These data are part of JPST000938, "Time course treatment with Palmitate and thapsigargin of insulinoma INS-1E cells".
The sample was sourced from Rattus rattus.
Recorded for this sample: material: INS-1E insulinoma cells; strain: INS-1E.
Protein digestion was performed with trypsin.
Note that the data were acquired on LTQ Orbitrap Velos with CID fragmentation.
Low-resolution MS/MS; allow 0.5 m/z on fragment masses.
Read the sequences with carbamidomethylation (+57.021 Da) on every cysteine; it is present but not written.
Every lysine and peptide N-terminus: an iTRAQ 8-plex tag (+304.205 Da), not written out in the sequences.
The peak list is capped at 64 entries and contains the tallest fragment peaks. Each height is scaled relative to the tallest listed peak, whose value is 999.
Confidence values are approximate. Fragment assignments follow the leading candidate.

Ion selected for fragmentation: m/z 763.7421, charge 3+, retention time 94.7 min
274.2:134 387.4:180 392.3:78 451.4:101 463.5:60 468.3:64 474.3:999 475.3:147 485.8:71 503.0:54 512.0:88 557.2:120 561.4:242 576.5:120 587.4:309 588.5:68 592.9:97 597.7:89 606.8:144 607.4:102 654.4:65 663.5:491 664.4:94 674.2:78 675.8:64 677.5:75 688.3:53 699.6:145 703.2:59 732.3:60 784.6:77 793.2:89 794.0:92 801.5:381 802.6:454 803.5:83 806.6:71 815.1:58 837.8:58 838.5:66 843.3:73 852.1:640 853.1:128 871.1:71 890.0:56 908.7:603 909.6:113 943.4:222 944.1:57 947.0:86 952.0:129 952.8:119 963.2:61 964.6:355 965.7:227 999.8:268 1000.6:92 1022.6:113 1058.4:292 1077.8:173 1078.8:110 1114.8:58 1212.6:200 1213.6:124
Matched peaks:
m/z 274.2: y(2)+
m/z 387.4: y(3)+
m/z 392.3: b(1)+
m/z 463.5: b(2)+
m/z 474.3: y(4)+
m/z 475.3: y(4)+ 13C
m/z 576.5: b(3)+
m/z 587.4: y(5)+
m/z 588.5: y(5)+ 13C
m/z 606.8: b(8)++
m/z 654.4: b(9)-H2O++
m/z 663.5: b(9)++
m/z 677.5: b(4)+
m/z 784.6: y(7)-NH3+
m/z 801.5: y(7)+
m/z 802.6: b(11)++
m/z 806.6: b(5)+
m/z 852.1: b(12)++
m/z 908.7: b(13)++
m/z 952.0: b(14)++
m/z 964.6: y(8)+
m/z 965.7: y(8)+ 13C
m/z 999.8: b(15)-H2O++
m/z 1058.4: b(16)++
m/z 1077.8: y(9)+
m/z 1078.8: y(9)+ 13C
m/z 1212.6: b(8)+
m/z 1213.6: b(8)+ 13C
Top candidate: SALTEM(ox)CVLYDVLSIVR (0.99)
PTMs: oxidation on M6
Chemical formula: C93[13C]7H169N24[15N]O31S2
Calculated mass: 2288.2063 Da
Precursor mass error: -0.8 ppm
Bonds covered: 14 of 16
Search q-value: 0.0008
Protein match: Mediator of RNA polymerase II transcription subunit 17 (Med17, D4ABU0)
Position in protein: 102-118
Precursor neutral mass: 2288.204 Da